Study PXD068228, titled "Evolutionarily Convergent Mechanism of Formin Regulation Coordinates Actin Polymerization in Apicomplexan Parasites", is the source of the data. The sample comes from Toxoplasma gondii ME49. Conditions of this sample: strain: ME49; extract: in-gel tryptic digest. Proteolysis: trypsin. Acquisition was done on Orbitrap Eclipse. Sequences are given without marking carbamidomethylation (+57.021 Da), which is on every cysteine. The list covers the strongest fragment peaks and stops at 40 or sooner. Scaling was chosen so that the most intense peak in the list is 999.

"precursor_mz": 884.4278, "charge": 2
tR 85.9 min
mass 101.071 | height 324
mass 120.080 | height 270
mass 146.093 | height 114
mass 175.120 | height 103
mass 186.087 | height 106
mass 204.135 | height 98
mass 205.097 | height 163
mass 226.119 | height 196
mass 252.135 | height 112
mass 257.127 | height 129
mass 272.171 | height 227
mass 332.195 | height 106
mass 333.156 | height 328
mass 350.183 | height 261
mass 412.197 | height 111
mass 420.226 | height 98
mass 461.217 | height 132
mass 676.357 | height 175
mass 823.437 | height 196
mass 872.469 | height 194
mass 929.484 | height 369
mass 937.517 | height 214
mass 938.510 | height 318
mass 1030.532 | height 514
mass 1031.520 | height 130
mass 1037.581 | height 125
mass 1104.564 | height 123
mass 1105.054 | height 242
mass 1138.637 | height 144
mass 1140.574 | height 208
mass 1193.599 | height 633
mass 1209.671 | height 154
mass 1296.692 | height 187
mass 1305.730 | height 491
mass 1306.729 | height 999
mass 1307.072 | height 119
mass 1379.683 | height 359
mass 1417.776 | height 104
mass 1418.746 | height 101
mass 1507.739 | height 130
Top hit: YPQWYTGPVGAFEPR (prob. 0.99)
Elemental formula: C85H114N20O22; Precursor error: -0.3 ppm; Bond coverage: 8 of 14; Species: Toxoplasma gondii; Measured neutral mass: 1766.841 Da
Ion assignments:
mz,ion
1193.599,y_11
1030.532,y_10
929.484,y_9
1379.683,y_12
101.071,imm(Q)
120.080,imm(F)
272.171,y_2
872.469,y_8
1507.739,y_13
412.197,PQW internal
175.120,y_1